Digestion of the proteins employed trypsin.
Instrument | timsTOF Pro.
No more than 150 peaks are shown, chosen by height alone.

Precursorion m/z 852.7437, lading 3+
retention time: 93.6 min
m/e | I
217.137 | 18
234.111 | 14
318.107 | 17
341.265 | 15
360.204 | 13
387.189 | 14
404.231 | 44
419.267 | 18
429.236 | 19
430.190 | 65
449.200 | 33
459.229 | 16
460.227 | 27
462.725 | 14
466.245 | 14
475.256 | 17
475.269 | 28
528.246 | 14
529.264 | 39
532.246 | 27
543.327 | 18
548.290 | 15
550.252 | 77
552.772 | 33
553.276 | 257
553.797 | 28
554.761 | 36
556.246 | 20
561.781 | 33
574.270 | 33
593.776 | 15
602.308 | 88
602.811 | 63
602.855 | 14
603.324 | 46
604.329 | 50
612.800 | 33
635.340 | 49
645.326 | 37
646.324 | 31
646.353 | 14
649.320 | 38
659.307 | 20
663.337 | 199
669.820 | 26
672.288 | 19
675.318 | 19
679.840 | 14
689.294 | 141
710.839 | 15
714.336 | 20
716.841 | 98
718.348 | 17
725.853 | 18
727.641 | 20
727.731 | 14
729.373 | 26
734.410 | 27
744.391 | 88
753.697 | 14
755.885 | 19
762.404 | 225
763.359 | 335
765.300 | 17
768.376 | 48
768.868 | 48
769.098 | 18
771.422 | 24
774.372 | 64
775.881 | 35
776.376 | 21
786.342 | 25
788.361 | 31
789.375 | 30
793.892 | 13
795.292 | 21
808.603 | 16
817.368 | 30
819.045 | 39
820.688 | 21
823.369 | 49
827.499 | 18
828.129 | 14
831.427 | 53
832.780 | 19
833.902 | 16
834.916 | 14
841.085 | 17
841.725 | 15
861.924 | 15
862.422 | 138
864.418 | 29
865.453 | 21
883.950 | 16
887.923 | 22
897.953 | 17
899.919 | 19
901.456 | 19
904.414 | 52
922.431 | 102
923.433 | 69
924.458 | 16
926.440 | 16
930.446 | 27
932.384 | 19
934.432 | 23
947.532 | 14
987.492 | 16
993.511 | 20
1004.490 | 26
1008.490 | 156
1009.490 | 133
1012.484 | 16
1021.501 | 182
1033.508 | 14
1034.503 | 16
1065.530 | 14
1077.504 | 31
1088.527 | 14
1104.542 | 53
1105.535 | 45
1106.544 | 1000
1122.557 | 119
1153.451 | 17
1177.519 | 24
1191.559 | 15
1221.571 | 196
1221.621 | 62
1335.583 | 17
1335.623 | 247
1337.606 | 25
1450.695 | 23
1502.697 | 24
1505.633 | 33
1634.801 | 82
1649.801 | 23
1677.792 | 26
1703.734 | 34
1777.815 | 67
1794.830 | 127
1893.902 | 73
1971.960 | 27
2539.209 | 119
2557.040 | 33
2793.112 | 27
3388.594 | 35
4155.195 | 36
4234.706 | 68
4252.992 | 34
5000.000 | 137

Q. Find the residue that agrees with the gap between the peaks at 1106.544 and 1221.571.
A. Here the gap is 115.027, a match for aspartate (D) with its residue mass of 115.027.

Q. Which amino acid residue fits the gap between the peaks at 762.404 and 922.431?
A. The spacing of 160.027 matches cysteine (C) with carbamidomethylation, whose residue mass is 160.031.

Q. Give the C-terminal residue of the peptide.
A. Lysine, K.

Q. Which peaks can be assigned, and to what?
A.
1106.54	y(9)
763.36	y(6)
1335.62	y(11)
762.40	b(7)
663.34	b(6)
1221.57	y(10)
1021.50	b(9)
862.42	y(7)
1794.83	y(15)
1122.56	b(10)
922.43	b(8)
744.39	b(7)-H2O
1634.80	y(14)
550.25	b(5)
1893.90	y(16)
923.43	b(8) isotope
1777.82	y(15)-NH3
1221.62	b(11)
1104.54	b(10)-H2O
904.41	b(8)-H2O
635.34	a(6)
768.38	y(13)++
603.32	y(5)
404.23	y(3)
645.33	b(6)-H2O
449.20	b(4)
646.32	b(6)-H2O isotope
475.27	y(4)
532.25	b(5)-H2O
734.41	a(7)
1677.79	b(15)-NH3
1450.70	b(13)
993.51	a(9)
659.31	y(11)-H2O++
429.24	int(DTIV)

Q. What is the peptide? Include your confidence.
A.
  LGYDTIVC(+57.02)VTVNDPFVC(+57.02)QAWAK | secure

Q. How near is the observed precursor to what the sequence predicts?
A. A theoretical m/z of 852.7469 puts the error at -3.8 ppm.

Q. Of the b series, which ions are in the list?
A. b4, b5, b6, b7, b8, b9, b10, b11 and b13.

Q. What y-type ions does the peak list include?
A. y3, y4, y5, y6, y7, y9, y10, y11, y13, y14, y15 and y16.